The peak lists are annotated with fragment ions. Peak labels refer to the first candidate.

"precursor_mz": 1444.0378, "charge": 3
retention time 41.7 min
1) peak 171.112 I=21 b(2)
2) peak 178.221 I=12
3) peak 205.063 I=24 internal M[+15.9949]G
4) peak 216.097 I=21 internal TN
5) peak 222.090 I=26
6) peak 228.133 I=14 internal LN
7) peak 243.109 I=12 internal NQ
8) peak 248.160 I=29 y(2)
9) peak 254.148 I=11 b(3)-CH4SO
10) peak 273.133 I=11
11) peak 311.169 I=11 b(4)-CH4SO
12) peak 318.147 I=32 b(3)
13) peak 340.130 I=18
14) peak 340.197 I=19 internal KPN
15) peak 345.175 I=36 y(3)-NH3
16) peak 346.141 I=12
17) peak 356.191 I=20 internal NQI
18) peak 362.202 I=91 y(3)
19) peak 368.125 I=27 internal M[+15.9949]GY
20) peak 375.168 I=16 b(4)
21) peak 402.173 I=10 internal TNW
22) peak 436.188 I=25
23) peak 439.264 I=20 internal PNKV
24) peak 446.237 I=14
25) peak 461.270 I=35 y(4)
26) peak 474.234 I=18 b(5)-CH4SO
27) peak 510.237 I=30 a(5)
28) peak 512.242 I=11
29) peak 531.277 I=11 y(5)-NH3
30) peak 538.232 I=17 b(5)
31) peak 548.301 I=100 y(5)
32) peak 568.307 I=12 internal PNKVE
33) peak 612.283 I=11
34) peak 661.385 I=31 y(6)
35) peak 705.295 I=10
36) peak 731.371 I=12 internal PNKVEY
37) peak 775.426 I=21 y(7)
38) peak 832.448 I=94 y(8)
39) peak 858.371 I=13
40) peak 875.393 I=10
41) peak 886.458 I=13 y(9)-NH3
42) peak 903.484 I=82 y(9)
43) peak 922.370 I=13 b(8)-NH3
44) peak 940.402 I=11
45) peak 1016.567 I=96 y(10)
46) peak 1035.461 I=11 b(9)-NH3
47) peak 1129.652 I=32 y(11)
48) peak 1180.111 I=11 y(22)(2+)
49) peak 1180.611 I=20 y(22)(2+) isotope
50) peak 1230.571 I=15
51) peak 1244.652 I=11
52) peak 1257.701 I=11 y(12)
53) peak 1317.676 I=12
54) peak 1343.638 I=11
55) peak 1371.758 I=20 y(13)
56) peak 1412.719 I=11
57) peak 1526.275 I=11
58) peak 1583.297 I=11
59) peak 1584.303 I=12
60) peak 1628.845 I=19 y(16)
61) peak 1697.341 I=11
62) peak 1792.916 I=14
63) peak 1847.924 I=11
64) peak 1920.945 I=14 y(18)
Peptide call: GIM[+15.9949]GYTNWLNNWTEFKPNKVEYGEANQILAGNISVNTK
Posterior probability: 0.99
Modifications: oxidation on M3 | Precursor mass error: -5.7 ppm | Share of listed intensity explained: 78% | Bonds covered: 19 of 37 | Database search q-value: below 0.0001 | Protein: T9SS C-terminal target domain-containing protein (Fjoh_0983, A5FL97) | Taxon: Flavobacterium johnsoniae | Measured neutral mass: 4329.092 Da

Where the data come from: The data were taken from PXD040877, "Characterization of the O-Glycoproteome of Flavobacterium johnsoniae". The sample was prepared from Flavobacterium johnsoniae UW101. Recorded for this sample: strain: UW101; material: soluble fraction; extract: SDS-PAGE gel bands, trypsin digest. enzyme=trypsin. For these measurements the instrument was Orbitrap Fusion Lumos.